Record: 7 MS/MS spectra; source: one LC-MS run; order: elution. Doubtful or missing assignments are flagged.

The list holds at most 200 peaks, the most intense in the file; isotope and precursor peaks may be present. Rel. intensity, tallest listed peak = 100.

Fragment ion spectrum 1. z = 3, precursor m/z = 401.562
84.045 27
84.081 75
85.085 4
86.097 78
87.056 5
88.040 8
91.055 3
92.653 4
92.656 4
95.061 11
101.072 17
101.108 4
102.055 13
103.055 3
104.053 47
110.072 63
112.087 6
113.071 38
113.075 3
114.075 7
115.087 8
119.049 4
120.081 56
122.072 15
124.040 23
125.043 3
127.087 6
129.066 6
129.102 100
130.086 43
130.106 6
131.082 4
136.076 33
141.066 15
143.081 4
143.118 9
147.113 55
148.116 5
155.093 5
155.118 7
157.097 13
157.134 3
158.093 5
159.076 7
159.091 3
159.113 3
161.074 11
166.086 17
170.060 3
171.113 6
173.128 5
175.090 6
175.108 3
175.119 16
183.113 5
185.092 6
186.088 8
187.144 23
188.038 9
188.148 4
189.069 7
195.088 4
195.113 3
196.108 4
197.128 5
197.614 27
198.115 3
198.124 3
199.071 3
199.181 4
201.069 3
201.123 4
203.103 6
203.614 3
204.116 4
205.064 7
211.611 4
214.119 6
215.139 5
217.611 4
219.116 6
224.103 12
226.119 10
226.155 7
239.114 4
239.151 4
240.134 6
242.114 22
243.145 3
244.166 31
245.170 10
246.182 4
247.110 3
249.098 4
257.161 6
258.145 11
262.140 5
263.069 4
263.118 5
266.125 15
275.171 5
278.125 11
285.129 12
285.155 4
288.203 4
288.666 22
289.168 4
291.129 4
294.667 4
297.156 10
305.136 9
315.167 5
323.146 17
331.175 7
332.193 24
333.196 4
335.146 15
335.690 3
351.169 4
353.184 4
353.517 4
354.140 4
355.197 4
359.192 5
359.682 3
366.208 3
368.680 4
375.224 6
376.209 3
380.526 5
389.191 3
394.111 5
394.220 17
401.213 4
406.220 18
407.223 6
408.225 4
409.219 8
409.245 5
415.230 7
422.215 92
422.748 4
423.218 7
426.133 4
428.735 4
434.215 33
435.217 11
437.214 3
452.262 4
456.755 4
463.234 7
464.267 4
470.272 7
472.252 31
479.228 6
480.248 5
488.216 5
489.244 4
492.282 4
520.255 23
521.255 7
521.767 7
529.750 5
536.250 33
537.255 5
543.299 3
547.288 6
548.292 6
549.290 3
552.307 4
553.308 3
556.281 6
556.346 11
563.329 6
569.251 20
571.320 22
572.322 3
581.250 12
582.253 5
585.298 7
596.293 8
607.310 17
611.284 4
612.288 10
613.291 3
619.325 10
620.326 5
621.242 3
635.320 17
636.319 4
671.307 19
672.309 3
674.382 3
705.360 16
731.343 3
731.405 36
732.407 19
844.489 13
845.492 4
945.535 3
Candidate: VGTTIGGNKLDK (confident)
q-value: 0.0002 | Protein: Poly [ADP-ribose] polymerase (PARP1, A0A671XE96) | Observed mass: 1201.664 Da | Residues the ladder does not order: G7-K9
Assigned peaks: 84.081 -> Imm-K-NH3 | 85.085 -> Imm-K-NH3 iso1 | 86.097 -> Imm-L/I | 87.056 -> Imm-N | 88.040 -> Imm-D | 101.108 -> Imm-K | 129.102 -> a2 | 130.086 -> y1-NH3 | 130.106 -> a2 iso1 | 147.113 -> y1 | 148.116 -> y1 iso1 | 157.097 -> b2 | 240.134 -> b3-H2O | 258.145 -> b3 | 262.140 -> y2 | 359.192 -> b4 | 366.208 -> y7++ | 375.224 -> y3 | 406.220 -> b9-NH3++ | 422.748 -> y8++ | 464.267 -> y9-H2O++ | 543.299 -> y11-H2O++ | 552.307 -> y11++ | 674.382 -> y6 | 731.405 -> y7 | 732.407 -> y7 iso1 | 844.489 -> y8 | 845.492 -> y8 iso1 | 945.535 -> y9

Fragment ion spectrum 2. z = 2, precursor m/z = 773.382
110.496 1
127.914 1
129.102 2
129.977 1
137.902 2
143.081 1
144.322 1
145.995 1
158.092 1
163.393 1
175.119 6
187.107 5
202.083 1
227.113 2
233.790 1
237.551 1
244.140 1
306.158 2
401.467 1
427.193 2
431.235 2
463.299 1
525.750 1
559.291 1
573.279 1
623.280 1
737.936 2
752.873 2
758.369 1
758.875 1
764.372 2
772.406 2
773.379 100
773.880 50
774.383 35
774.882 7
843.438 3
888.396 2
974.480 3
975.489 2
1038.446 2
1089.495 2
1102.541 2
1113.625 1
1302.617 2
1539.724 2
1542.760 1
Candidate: SRAEQMANVQNAAR (confident)
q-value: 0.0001 | Protein: Tight junction protein 2a (zona occludens 2) (TJP2, A0A671XIC6) | Observed mass: 1544.749 Da | Residues the ladder does not order: S1-R2, A3-E4, A7-N8, N11-A13
Assigned peaks: 143.081 -> int AA | 158.092 -> y1-NH3 | 175.119 -> y1 | 227.113 -> b2-NH3 | 244.140 -> b2 | 427.193 -> b4-NH3 | 431.235 -> y4 | 559.291 -> y5 | 764.372 -> precursor-H2O++ | 773.379 -> precursor++ | 773.880 -> precursor++ iso1 | 774.383 -> precursor++ iso2 | 774.882 -> precursor++ iso3 | 843.438 -> y8 | 888.396 -> b8 | 974.480 -> y9 | 975.489 -> y9 iso1 | 1102.541 -> y10 | 1302.617 -> y12

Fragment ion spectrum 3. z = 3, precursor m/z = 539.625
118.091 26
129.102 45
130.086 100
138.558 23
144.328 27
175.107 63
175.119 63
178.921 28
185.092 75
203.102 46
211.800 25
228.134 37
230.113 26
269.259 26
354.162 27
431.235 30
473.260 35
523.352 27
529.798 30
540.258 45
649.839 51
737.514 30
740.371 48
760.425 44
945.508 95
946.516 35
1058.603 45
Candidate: TTVQELGQTENLKR (fairly confident)
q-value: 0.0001 | Protein: Plectin b (LOC115567390, A0A671WSJ2) | Observed mass: 1615.853 Da | Residues the ladder does not order: V3-E5, G7-Q8, T9-K13
Assigned peaks: 175.107 -> a2 | 175.119 -> y1 | 185.092 -> b2-H2O | 203.102 -> b2 | 228.134 -> int VQ | 230.113 -> int QT | 473.260 -> y8++ | 529.798 -> y9++ | 649.839 -> y11-NH3++ | 760.425 -> y6 | 945.508 -> y8 | 946.516 -> y8 iso1 | 1058.603 -> y9

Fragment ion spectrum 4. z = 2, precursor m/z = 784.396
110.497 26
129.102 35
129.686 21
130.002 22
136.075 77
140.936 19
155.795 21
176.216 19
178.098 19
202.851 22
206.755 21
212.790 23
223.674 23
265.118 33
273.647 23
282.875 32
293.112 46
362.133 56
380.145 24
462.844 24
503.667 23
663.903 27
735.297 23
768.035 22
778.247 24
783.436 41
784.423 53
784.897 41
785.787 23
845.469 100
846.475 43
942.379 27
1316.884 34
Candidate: YESLTEPTKLDSGK (tentative)
Observed mass: 1566.777 Da
Assigned peaks: 129.102 -> y1-H2O | 136.075 -> Imm-Y | 265.118 -> a2 | 293.112 -> b2 | 362.133 -> b3-H2O | 380.145 -> b3 | 845.469 -> y8 | 846.475 -> y8 iso1

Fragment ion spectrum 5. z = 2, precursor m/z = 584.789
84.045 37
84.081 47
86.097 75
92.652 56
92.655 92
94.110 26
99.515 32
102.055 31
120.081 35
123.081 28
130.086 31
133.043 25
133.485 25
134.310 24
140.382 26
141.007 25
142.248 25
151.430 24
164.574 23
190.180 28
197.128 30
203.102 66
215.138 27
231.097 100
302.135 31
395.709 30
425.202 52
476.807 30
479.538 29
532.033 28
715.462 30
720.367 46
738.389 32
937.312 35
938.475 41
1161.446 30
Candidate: TEAFC[Carbamidomethyl]GALTAK (fairly confident)
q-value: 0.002 | Protein: Fc gamma binding protein (FCGBP, A0A671TVG4) | Observed mass: 1167.563 Da | Residues the ladder does not order: T1-E2, C5-K11
Assigned peaks: 84.045 -> Imm-E-H2O | 84.081 -> Imm-K-NH3 | 86.097 -> Imm-L/I | 102.055 -> Imm-E | 120.081 -> Imm-F | 130.086 -> y1-NH3 | 133.043 -> Imm-C(cam) | 203.102 -> a2 | 231.097 -> b2 | 302.135 -> b3 | 720.367 -> y7 | 938.475 -> y9

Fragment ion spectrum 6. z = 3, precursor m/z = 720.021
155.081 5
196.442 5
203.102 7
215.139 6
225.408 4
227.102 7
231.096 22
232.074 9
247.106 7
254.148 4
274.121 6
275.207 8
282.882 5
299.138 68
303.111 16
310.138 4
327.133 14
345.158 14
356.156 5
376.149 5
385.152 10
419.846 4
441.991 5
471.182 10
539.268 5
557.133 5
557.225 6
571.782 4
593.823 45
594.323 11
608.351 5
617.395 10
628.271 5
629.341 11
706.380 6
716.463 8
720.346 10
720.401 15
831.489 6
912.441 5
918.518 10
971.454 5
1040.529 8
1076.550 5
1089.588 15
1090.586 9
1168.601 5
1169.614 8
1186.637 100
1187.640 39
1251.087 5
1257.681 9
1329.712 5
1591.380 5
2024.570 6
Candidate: YYTELC[Carbamidomethyl]AAPGNSDVTQLKK (confident)
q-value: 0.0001 | Protein: Phosphoglucomutase 2 (PGM2, A0A671TY70) | Observed mass: 2157.041 Da | Residues the ladder does not order: T3-E4, L5-A7, G10-N11, T15-L17
Assigned peaks: 155.081 -> int PG | 203.102 -> int TE-CO | 231.096 -> int TE | 232.074 -> int C[Carbamidomethyl]A | 274.121 -> int LC[Carbamidomethyl] | 275.207 -> y2 | 299.138 -> a2 | 303.111 -> int C[Carbamidomethyl]AA | 327.133 -> b2 | 345.158 -> int LC[Carbamidomethyl]A | 356.156 -> int PGNS | 471.182 -> int PGNSD | 557.225 -> b4 | 593.823 -> y11++ | 594.323 -> y11++ iso1 | 617.395 -> y5 | 629.341 -> y12++ | 716.463 -> y6 | 831.489 -> y7 | 918.518 -> y8 | 1089.588 -> y10 | 1090.586 -> y10 iso1 | 1169.614 -> y11-NH3 | 1186.637 -> y11 | 1187.640 -> y11 iso1 | 1257.681 -> y12

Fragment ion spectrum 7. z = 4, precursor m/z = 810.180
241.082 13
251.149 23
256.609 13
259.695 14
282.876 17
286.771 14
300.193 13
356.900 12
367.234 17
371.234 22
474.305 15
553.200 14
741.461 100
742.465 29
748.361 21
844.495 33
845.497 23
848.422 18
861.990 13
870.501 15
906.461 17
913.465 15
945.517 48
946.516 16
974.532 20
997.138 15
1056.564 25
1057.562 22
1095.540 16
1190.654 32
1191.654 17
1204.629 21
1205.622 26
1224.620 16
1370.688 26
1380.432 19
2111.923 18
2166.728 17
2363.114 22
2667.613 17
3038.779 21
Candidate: IITVEDHYKEGGLGEAVLSAVGEEPGIVVTR (tentative)
Observed mass: 3236.691 Da
Assigned peaks: 300.193 -> int VLS | 367.234 -> int PGIV | 371.234 -> y7++ | 474.305 -> y4 | 741.461 -> y7 | 742.465 -> y7 iso1 | 848.422 -> b16-NH3++ | 870.501 -> y8 | 906.461 -> b17++ | 1056.564 -> y10 | 1057.562 -> y10 iso1

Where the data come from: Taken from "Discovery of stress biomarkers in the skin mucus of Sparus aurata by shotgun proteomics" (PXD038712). Species sampled: Sparus aurata. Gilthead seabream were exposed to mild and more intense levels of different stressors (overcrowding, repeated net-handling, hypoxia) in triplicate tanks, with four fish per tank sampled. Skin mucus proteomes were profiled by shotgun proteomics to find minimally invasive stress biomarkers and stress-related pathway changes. Recorded for this sample: material: skin mucus; treatment: hypoxia. The peptides come from proteins digested with trypsin. Mass spectrometer: Q Exactive.